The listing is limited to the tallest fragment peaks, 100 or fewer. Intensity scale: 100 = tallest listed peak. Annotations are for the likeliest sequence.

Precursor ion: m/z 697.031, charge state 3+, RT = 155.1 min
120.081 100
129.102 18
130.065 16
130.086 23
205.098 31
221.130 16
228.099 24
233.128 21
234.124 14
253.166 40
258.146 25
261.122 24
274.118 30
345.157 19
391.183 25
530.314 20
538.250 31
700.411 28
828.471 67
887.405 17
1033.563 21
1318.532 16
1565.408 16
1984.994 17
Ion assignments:
y3: 391.183
y4: 538.250
y7: 887.405
b4: 530.314
b6: 700.411
b8: 828.471
y1-H2O: 129.102
y1-NH3: 130.086
y2-H2O: 258.146
b2-NH3: 253.166
int(PY-CO): 233.128
int(PY): 261.122
imm. F: 120.081
Proposed peptides: {"LRPYLGAGLNFTTFFDEK": 0.90}
Modified residues: none; Formula: C99H145N23O27; Theoretical neutral mass: 2088.0680 Da; Source protein: Outer membrane protein W (ompW, B4EWI0); Position in protein: 115-132; Precursor neutral mass: 2088.071 Da; Residues whose order the peaks leave open: L1-Y4, L5-G6, A7-G8, L9-F11, T12-F14, D16-K18

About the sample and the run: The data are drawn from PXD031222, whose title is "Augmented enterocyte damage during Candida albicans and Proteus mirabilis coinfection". Species in the dataset: Candida albicans and Proteus mirabilis HI4320. The enzyme used for digestion was trypsin. Which instrument? Q Exactive HF.